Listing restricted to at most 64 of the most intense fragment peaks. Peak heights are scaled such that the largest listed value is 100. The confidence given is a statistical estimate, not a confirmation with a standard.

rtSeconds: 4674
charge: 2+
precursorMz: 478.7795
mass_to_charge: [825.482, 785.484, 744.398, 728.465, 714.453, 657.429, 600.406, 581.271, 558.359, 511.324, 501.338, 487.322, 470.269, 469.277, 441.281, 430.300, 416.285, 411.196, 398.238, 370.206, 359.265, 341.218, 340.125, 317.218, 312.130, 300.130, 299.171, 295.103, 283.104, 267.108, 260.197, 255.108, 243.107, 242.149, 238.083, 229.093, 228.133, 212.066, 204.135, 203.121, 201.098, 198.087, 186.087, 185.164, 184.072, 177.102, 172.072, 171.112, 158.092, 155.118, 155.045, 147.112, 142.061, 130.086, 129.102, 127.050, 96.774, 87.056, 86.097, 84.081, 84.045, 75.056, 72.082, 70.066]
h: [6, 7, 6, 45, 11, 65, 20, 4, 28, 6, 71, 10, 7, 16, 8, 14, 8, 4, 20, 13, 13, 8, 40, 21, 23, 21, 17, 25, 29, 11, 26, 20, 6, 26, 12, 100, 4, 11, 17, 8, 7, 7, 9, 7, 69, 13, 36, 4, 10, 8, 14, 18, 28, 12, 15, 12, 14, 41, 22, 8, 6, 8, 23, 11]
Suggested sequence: [Carbamidomethyl]-GNAGVAAVIK
Probability correct: 0.65
Also possible: something unlisted (confidence 0.35)
Measured neutral mass: 955.544 Da
Fragment matches:
b2 229.093
y5 501.338
y7 657.429
y8 728.465
a1 87.056
b4-NH3 340.125
b3-NH3 283.104
y2 260.197
internal-VAA 242.149
immonium V 72.082
immonium L/I 86.097
b3 300.130
y6 600.406
y1 147.112
internal-AGVA 299.171
y1-H2O 129.102
y4 430.300
y3 359.265
y1-NH3 130.086
b2-NH3 212.066
internal-NA-CO 158.092
internal-NA 186.087
immonium K-NH3 84.081
internal-VAAV 341.218
a2 201.098
parent-NH3++ 470.269
y9-NH3 825.482
internal-NAG 243.107
internal-AGV 228.133
internal-VA 171.112
b7-NH3 581.271

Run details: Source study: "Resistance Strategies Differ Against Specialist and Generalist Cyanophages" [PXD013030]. Experimental condition: organism: Synechococcus; treatment: cyanophage infection. The sample was digested using trypsin. The mass spectrometer used was Q Exactive, with HCD as the fragmentation method.